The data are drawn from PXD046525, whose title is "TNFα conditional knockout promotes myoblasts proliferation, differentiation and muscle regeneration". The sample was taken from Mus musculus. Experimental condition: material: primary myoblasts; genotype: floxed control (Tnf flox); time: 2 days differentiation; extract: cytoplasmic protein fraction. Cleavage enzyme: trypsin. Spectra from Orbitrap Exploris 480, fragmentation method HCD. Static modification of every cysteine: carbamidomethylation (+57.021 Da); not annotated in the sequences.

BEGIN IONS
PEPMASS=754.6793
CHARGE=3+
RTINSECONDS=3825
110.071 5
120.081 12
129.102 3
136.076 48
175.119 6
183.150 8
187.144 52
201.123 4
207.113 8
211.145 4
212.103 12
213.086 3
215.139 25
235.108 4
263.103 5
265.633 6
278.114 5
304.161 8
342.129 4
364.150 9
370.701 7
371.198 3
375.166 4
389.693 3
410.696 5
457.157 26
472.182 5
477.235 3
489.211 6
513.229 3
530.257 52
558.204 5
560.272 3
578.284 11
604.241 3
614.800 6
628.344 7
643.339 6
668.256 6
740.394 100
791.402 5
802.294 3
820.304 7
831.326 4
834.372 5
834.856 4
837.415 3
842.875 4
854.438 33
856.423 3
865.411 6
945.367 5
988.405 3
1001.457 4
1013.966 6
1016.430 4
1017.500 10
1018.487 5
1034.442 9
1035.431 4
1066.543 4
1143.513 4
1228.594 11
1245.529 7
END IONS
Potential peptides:
1) TIFDTPDEDPNYNPLPEER (99%)
Modifications: none
Molecular formula: C99H144N24O37
Error: +1.6 ppm
Backbone bonds with an ion: 11 of 18
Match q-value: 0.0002
Precursor neutral mass: 2261.016 Da
Order not fixed by the main ion series: T1-I2, F3-D4, P6-D9, P10-N11, P16-E17
Explained peaks: 175.119: y1; 304.161: y2; 530.257: y4; 265.633: y4^2; 643.339: y5; 740.394: y6; 370.701: y6^2; 854.438: y7; 1017.500: y8; 1228.594: y10; 614.800: y10^2; 842.875: y14^2; 215.139: b2; 477.235: b4; 578.284: b5; 1034.442: b9; 1245.529: b11; 513.229: y4-17; 837.415: y7-17; 834.372: y14-17^2; 560.272: b5-18; 1016.430: b9-18; 187.144: a2; 183.150: internal PL-28; 211.145: internal PL; 212.103: internal PN; 213.086: internal PD; 235.108: internal FD-28; 263.103: internal FD; 278.114: internal NY; 342.129: internal PDE; 364.150: internal FDT; 375.166: internal PNY; 457.157: internal PDED; 489.211: internal PNYN; 668.256: internal PDEDPN; 120.081: imm F; 136.076: imm Y